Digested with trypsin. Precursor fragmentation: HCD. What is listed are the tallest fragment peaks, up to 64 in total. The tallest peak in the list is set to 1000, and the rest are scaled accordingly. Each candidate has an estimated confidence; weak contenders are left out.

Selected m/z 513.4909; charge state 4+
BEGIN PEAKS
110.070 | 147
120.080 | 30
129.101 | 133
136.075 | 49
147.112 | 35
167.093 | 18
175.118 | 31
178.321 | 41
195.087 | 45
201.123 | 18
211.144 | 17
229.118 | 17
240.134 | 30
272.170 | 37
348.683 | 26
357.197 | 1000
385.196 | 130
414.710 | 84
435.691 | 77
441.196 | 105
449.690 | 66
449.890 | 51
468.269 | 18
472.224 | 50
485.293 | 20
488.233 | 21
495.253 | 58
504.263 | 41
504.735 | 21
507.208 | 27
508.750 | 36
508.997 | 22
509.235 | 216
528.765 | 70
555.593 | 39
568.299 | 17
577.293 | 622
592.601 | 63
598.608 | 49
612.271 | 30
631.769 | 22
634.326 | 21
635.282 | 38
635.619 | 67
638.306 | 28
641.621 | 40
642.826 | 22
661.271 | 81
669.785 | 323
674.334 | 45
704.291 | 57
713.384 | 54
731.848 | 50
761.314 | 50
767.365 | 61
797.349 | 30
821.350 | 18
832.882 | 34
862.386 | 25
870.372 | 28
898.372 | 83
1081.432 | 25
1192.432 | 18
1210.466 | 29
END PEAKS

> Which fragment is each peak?
175.12 -> y1 +R | 272.17 -> y2 +P | 485.29 -> y4 +GR | 713.38 -> y6 +PM | 357.20 -> y6^2 | 414.71 -> y7^2 +D | 472.22 -> y8^2 +D | 528.77 -> y9^2 +L | 577.29 -> y10^2 +P | 385.20 -> y10^3 | 674.33 -> y12^2 +GH | 449.89 -> y12^3 | 731.85 -> y13^2 +D | 488.23 -> y13^3 | 767.37 -> y14^2 +A | 832.88 -> y15^2 +M | 555.59 -> y15^3 | 598.61 -> y16^3 +E | 641.62 -> y17^3 +E | 704.29 -> b6 | 761.31 -> b7 +G | 898.37 -> b8 +H | 449.69 -> b8^2 | 612.27 -> b11^2 +PLD | 669.79 -> b12^2 +D | 468.27 -> y4-NH3 | 348.68 -> y6-NH3^2 | 240.13 -> b2-H2O | 661.27 -> b12-NH3^2 | 870.37 -> a8 | 509.24 -> precursor-NH3^4 | 167.09 -> int GH-CO | 195.09 -> int GH | 201.12 -> int LD-CO | 211.14 -> int PL | 229.12 -> int LD | 441.20 -> int PLDD | 110.07 -> imm H

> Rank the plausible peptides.
KEEMADGHPLDDPMGRPR
Match probability: 0.99

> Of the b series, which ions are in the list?
b6, b7, b8, b11 and b12.